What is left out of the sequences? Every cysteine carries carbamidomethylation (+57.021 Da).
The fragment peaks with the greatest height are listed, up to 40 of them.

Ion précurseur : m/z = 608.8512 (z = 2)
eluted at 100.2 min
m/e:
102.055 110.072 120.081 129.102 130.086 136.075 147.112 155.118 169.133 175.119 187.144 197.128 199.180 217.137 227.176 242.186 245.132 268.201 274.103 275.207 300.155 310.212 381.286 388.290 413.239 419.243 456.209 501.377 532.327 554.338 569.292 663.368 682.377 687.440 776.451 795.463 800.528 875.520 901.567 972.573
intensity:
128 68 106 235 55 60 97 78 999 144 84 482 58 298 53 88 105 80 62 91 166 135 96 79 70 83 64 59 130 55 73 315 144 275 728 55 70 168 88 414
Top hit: LMPVIMIIMR 0.99
PTMs: none
Calculated monoisotopic mass: 1215.6906 Da
Bond coverage: 7 of 9
Protein match: Glutamine--fructose-6-phosphate aminotransferase [isomerizing] 1 (GFPT1, Q06210)
Location: 604-613
Assigned peaks:
  175.12 y1
  419.24 y3
  532.33 y4
  663.37 y5
  776.45 y6
  875.52 y7
  972.57 y8
  245.13 b2
  554.34 b5
  217.14 a2
  310.21 int. PVI

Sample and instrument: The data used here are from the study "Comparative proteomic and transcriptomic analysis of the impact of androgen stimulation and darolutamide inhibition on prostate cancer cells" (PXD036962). Source organism: Homo sapiens. Experimental condition: strain: VCaP; material: prostate cancer cell line. Proteins were cut into peptides with trypsin. Instrument = Q Exactive Plus; fragmentation = HCD.